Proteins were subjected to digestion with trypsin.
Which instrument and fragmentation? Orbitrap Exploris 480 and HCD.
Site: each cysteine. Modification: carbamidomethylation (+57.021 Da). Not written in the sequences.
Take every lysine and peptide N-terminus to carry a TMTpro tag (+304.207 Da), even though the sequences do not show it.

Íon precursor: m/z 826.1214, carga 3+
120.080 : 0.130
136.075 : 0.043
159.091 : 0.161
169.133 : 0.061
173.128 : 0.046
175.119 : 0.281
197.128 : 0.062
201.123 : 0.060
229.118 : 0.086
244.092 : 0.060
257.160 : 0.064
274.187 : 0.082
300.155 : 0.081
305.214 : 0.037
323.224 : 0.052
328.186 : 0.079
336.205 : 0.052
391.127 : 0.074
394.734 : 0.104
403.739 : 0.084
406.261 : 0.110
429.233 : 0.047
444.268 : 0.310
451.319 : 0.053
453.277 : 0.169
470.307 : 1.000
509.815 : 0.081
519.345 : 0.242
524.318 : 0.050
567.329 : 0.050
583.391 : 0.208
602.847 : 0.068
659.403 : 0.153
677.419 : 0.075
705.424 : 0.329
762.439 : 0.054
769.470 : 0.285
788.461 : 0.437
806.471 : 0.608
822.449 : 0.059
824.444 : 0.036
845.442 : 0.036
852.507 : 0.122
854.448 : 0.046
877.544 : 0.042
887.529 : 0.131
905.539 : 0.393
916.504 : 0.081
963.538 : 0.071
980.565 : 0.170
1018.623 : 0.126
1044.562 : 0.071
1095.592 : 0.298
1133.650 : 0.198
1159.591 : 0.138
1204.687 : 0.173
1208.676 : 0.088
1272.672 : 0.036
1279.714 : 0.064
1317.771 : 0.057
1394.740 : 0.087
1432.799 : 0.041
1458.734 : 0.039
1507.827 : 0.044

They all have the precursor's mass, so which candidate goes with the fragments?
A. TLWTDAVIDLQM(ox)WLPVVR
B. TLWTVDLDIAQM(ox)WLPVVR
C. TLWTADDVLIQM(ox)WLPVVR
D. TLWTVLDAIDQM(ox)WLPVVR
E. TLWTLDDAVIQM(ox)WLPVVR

Choose D, TLWTVLDAIDQM(ox)WLPVVR. b and y ions matched to peaks: 14 for A, 14 for B, 12 for C, 20 for D and 12 for E.

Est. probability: 0.99
Labelled peaks: W immonium = 159.09, int. PV-CO = 169.13, int. TV-CO = 173.13, y1 = 175.12, int. PV = 197.13, int. TV = 201.12, int. LD = 229.12, int. DQ = 244.09, y2-NH3 = 257.16, y2 = 274.19, int. LDA = 300.16, whole tag = 305.21, int. VLD = 328.19, int. DQM(ox) = 391.13, b1 = 406.26, int. TVLD = 429.23, y4-NH3 = 453.28, y4 = 470.31, b2 = 519.35, y5 = 583.39, b3 = 705.42, y6 = 769.47, b4-H2O = 788.46, b4 = 806.47, y7-CH4SO = 852.51, a5 = 877.54, b5-H2O = 887.53, b5 = 905.54, y7 = 916.50, y8-CH4SO = 980.57, b6 = 1018.62, y8 = 1044.56, y9-CH4SO = 1095.59, b7 = 1133.65, y9 = 1159.59, b8 = 1204.69, y10-CH4SO = 1208.68, y10 = 1272.67, y11-CH4SO = 1279.71, b9 = 1317.77, y12-CH4SO = 1394.74, b10 = 1432.80, y12 = 1458.73, y13-CH4SO = 1507.83